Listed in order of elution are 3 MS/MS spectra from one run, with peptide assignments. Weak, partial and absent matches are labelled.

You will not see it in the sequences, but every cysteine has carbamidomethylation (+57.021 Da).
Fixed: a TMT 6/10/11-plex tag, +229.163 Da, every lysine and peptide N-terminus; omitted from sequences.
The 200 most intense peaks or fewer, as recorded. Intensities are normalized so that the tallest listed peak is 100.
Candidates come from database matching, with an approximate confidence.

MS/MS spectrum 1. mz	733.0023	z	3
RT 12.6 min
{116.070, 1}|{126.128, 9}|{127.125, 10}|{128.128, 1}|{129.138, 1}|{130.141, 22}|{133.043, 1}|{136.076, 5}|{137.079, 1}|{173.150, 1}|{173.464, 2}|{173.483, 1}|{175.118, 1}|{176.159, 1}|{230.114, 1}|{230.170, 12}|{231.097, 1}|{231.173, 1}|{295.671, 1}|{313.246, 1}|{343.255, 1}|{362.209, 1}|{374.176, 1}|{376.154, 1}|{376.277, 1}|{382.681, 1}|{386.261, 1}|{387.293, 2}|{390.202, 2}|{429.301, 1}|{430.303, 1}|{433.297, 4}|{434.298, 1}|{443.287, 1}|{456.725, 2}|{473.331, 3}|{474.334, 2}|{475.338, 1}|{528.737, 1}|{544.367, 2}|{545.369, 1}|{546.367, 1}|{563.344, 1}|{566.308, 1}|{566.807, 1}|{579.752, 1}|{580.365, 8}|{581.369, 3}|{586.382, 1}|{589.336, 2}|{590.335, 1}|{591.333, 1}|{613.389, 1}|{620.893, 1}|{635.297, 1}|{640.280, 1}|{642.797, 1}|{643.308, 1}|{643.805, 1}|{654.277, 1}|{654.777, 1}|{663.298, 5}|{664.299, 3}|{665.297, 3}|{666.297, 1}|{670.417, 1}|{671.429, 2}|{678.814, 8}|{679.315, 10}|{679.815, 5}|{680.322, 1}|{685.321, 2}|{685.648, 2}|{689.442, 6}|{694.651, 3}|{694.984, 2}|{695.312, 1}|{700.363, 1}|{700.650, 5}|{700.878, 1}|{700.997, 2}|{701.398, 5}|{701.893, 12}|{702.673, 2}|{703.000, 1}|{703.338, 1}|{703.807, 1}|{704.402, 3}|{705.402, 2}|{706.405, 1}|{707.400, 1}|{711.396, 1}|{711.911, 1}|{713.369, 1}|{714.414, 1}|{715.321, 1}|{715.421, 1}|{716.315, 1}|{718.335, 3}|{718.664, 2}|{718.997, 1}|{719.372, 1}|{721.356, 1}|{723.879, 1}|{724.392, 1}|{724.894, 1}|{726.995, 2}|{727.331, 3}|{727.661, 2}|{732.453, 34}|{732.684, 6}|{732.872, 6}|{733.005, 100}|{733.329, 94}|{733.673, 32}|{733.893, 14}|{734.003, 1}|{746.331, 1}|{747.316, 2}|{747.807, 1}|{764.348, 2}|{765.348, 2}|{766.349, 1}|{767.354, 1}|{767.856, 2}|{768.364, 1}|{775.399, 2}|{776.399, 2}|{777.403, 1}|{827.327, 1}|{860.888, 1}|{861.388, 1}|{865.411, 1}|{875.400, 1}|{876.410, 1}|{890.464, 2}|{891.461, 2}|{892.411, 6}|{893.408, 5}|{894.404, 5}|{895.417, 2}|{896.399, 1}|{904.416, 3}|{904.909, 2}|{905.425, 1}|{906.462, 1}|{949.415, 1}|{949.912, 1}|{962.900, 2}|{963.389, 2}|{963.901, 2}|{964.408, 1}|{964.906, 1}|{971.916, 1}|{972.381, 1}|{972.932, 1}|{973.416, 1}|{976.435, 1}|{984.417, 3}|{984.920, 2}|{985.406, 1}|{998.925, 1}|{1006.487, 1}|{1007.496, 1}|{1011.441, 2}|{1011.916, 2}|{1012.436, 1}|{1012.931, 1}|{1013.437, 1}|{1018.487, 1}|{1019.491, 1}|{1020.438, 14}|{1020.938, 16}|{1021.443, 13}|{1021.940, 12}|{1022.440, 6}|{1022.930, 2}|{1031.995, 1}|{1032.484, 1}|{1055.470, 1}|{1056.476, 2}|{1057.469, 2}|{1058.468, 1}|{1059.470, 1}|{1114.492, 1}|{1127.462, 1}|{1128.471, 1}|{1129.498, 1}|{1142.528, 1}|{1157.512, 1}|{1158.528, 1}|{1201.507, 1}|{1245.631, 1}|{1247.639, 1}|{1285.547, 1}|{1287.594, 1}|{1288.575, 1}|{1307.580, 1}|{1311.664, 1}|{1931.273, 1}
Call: CSGETQYTEGECAKP with a sodium ion in place of a proton (+21.982 Da) (unlocalised)
ID confidence: 90%
Competing matches: none
Observed mass: 2195.985 Da
What each peak is:
116.070 y(1)
126.128 reporter ion
127.125 reporter ion
128.128 reporter ion
129.138 reporter ion
130.141 reporter ion
133.043 immonium C(cam)
136.076 immonium Y
137.079 immonium Y M+1
230.170 cleaved tag
231.173 cleaved tag M+1
362.209 a(1)
390.202 b(1)
473.331 y(2)
474.334 y(2) M+1
475.338 y(2) M+2
544.367 y(3)
545.369 y(3) M+1
663.298 b(4)
664.299 b(4) M+1
665.297 b(4) M+2
666.297 b(4) M+3
704.402 y(4)
705.402 y(4) M+1
706.405 y(4) M+2
726.995 prec-H2O+++
727.331 prec-H2O+++ M+1
727.661 prec-H2O+++ M+2
733.005 prec+++
746.331 b(5)-H2O
764.348 b(5)
765.348 b(5) M+1
766.349 b(5) M+2
767.354 b(5) M+3
767.856 y(11)++
768.364 y(11)++ M+1
860.888 y(13)++
861.388 y(13)++ M+1
890.464 y(6)
891.461 y(6) M+1
892.411 b(6)
893.408 b(6) M+1
894.404 b(6) M+2
904.416 y(14)++
904.909 y(14)++ M+1
1055.470 b(7)
1056.476 b(7) M+1
1142.528 y(8)
1287.594 y(9)-H2O
1288.575 y(9)-NH3

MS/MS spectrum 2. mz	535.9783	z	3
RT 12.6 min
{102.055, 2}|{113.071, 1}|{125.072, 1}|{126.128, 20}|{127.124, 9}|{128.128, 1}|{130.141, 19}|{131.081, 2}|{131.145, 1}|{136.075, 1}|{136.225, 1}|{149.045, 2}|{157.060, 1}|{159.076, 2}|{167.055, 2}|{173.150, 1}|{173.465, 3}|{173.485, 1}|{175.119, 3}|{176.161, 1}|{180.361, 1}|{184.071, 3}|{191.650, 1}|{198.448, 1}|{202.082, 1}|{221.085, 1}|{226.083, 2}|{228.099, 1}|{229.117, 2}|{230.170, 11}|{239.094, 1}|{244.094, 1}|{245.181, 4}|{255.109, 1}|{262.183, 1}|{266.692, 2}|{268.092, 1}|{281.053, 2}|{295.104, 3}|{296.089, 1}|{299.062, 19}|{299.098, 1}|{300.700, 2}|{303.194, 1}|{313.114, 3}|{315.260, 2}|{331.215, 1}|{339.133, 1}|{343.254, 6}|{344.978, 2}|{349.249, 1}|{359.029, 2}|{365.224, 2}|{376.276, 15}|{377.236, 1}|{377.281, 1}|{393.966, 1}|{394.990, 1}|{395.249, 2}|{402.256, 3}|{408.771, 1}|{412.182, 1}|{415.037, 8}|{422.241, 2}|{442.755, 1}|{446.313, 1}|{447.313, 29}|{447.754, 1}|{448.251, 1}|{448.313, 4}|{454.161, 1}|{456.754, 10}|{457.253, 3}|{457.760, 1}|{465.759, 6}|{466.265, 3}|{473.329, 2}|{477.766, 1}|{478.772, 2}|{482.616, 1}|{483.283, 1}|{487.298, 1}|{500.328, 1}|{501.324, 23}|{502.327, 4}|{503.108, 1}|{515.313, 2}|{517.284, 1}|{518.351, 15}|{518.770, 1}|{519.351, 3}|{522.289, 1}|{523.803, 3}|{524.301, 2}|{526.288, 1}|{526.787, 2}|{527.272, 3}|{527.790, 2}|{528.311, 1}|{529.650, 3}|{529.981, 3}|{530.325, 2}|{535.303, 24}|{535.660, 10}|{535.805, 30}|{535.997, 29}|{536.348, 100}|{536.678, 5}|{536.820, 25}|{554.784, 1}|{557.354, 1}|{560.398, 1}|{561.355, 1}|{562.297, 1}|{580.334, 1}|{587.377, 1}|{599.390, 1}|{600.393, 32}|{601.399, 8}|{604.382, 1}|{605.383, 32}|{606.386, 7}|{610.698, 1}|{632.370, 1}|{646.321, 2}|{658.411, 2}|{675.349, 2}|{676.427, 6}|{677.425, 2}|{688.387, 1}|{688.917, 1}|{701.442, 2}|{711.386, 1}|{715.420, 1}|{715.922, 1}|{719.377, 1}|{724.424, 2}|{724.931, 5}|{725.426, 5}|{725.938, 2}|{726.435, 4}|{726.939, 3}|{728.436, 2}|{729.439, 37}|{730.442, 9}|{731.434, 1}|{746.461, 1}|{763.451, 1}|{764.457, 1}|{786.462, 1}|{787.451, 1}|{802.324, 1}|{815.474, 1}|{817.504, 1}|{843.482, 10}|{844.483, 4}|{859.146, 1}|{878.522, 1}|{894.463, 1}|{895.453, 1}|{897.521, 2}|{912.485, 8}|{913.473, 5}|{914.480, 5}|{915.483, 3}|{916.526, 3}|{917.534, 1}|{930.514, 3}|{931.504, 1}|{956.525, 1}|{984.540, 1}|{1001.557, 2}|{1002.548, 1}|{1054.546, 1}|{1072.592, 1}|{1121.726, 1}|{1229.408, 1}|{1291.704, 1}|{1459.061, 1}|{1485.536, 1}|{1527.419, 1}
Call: TVAVN(+0.98)SQAASAK
ID confidence: 70%
Competing matches: TVAVN(+0.98)QSAASAK (prob. 20%)
The order of two neighbouring residues is in doubt.
Observed mass: 1604.913 Da
What each peak is for the leading candidate:
126.128 reporter ion
127.124 reporter ion
128.128 reporter ion
130.141 reporter ion
131.145 reporter ion
230.170 cleaved tag
303.194 y(4)++
331.215 b(1)
376.276 y(1)
377.281 y(1) M+1
447.313 y(2)
448.313 y(2) M+1
473.329 a(3)
501.324 b(3)
502.327 b(3) M+1
529.981 prec-H2O+++
587.377 y(4)-H2O
600.393 b(4)
601.399 b(4) M+1
605.383 y(4)
606.386 y(4) M+1
658.411 y(5)-H2O
676.427 y(5)
677.425 y(5) M+1
715.420 b(5)
786.462 y(6)-H2O
787.451 y(6)-NH3
930.514 b(7)
1001.557 b(8)
1072.592 b(9)

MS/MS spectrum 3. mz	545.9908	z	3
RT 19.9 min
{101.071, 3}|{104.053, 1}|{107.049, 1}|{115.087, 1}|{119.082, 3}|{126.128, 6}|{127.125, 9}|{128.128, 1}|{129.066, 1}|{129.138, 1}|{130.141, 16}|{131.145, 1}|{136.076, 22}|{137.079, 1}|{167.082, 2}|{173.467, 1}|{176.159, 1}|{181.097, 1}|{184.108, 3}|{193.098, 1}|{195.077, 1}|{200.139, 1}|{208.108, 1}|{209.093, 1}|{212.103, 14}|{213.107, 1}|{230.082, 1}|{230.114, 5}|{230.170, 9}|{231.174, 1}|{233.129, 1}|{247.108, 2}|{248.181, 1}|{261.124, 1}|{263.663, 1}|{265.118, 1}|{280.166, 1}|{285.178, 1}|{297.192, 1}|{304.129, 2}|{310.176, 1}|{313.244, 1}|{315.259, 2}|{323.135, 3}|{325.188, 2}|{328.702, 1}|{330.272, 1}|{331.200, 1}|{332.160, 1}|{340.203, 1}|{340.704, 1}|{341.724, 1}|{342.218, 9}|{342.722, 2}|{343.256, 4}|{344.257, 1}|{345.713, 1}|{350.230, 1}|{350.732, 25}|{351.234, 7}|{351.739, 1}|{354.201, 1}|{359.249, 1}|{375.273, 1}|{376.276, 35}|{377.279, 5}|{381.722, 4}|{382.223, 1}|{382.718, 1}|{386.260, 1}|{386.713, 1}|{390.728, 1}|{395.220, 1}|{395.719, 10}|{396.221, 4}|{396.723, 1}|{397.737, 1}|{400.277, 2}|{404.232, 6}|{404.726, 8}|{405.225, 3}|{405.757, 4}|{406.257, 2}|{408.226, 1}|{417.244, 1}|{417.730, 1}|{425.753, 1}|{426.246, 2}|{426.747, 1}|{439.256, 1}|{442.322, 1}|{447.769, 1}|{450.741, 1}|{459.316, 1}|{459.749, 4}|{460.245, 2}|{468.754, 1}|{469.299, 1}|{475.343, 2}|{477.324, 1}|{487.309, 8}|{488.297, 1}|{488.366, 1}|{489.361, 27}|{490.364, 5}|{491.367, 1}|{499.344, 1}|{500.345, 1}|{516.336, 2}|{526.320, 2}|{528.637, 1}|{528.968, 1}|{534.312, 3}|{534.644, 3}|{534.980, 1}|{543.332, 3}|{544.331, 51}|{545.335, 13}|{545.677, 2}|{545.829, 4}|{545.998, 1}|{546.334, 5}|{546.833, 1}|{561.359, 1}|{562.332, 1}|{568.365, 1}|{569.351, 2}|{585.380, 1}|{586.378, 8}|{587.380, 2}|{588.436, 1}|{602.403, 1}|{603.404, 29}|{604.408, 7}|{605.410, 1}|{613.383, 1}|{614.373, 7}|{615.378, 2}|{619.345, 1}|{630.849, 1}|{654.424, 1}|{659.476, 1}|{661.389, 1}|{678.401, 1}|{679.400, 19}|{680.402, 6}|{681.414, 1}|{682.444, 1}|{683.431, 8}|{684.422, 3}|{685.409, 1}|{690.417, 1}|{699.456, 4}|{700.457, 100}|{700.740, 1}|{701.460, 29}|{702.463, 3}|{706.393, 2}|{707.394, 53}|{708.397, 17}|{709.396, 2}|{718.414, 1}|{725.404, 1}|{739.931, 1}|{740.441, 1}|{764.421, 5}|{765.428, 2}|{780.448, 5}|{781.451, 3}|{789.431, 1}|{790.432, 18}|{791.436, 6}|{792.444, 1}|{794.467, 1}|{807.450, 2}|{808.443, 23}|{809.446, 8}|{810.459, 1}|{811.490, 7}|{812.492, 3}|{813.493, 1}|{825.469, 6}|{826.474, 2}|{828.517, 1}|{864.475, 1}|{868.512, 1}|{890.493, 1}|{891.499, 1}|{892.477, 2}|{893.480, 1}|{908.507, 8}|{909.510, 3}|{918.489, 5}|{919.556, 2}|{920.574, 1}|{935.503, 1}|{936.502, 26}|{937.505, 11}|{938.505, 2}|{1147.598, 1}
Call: IGSGYTQPNLK
ID confidence: 90%
Competing matches: none
Theoretical neutral mass: 1634.9398 Da | Error: +6.6 ppm | Intensity explained: 79% | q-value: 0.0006 | Observed mass: 1634.951 Da | Specificity: one end was not made by the enzyme
What each peak is:
101.071 immonium Q
126.128 reporter ion
127.125 reporter ion
128.128 reporter ion
129.138 reporter ion
130.141 reporter ion
131.145 reporter ion
136.076 immonium Y
137.079 immonium Y M+1
184.108 internal PN-CO
212.103 internal PN
213.107 internal PN M+1
230.114 internal TQ
230.170 cleaved tag
231.174 cleaved tag M+1
247.108 internal YT-H2O
265.118 internal YT
315.259 a(1)
325.188 internal PNL
342.218 y(4)-NH3++
342.722 y(4)-NH3++ M+1
343.256 b(1)
344.257 b(1) M+1
350.732 y(4)++
351.234 y(4)++ M+1
351.739 y(4)++ M+2
359.249 y(1)-NH3
376.276 y(1)
377.279 y(1) M+1
400.277 b(2)
459.316 a(3)
469.299 b(3)-H2O
487.309 b(3)
489.361 y(2)
490.364 y(2) M+1
491.367 y(2) M+2
516.336 a(4)
526.320 b(4)-H2O
544.331 b(4)
545.335 b(4) M+1
586.378 y(3)-NH3
587.380 y(3)-NH3 M+1
603.404 y(3)
604.408 y(3) M+1
605.410 y(3) M+2
679.400 a(5)
680.402 a(5) M+1
682.444 y(4)-H2O
683.431 y(4)-NH3
700.457 y(4)
701.460 y(4) M+1
702.463 y(4) M+2
707.394 b(5)
708.397 b(5) M+1
709.396 b(5) M+2
780.448 a(6)
781.451 a(6) M+1
790.432 b(6)-H2O
791.436 b(6)-H2O M+1
792.444 b(6)-H2O M+2
808.443 b(6)
809.446 b(6) M+1
811.490 y(5)-NH3
812.492 y(5)-NH3 M+1
813.493 y(5)-NH3 M+2
828.517 y(5)
908.507 a(7)
909.510 a(7) M+1
918.489 b(7)-H2O
936.502 b(7)
937.505 b(7) M+1
938.505 b(7) M+2
1147.598 b(9)

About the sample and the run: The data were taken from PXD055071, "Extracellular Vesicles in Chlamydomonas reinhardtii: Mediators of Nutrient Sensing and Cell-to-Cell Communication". The sample is from Chlamydomonas reinhardtii. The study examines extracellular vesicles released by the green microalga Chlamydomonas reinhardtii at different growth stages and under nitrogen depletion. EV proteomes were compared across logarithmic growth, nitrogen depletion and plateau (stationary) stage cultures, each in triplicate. Sample conditions: material: extracellular vesicles from culture medium. The digestion used trypsin. Tandem mass spectra were obtained on Orbitrap Fusion by means of HCD fragmentation.